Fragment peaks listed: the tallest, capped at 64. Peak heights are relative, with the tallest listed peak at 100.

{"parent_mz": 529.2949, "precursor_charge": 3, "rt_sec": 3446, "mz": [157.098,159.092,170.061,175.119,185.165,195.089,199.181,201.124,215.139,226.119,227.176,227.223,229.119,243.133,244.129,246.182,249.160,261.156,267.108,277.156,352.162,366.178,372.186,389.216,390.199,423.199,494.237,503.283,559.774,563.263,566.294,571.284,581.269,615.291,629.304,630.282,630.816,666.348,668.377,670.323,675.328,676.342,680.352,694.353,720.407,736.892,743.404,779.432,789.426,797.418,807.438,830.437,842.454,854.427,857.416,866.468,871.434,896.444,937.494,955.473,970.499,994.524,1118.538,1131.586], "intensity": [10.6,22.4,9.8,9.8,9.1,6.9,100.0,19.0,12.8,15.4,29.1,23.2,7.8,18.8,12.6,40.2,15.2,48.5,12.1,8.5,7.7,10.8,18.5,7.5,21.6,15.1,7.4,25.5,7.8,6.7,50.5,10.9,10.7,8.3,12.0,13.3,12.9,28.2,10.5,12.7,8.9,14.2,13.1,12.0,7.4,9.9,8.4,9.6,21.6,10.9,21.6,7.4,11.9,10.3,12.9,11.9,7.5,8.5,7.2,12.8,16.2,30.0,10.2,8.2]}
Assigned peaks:
y2 +NK 261.156
y3 +E 390.199
y4 +I 503.283
y5 +Y 666.348
y6 +I 779.432
y7 +S 866.468
y8 +A 937.494
y9 +G 994.524
y10 +H 1131.586
y10^2 566.294
y11^2 +E 630.816
y12^2 +V 680.352
y13^2 +L 736.892
b2 +LL 227.176
b7 720.407
b8 +S 807.438
y2-NH3 244.129
y3-H2O 372.186
b8-H2O 789.426
a2 199.181
int HG 195.089
int SI 201.124
int IE-CO 215.139
int VE 229.119
int IE 243.133
int IY-CO 249.160
int EH 267.108
int IY 277.156
int VEH 366.178
int VEHG 423.199
Best hit: LLVEHGASIYIENK
ID confidence: confident
Lower-ranked matches: nothing close
PTMs: none | Protein match: 26S proteasome non-ATPase regulatory subunit 10 (psmd10, Q6TGV5) | Position in protein: 190-203 | Observed mass: 1584.863 Da | Stretches of unproven order: N13-K14

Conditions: The sample material stems from Danio rerio. Anti-GFP agarose immunoprecipitation from oocyte or embryo lysates, on-bead tryptic digestion; nanoLC (PepMap C18, 120 min gradient) on Orbitrap Exploris 480 or Orbitrap Eclipse with FAIMS, data-dependent acquisition. Digest: trypsin. The fragments were produced by HCD.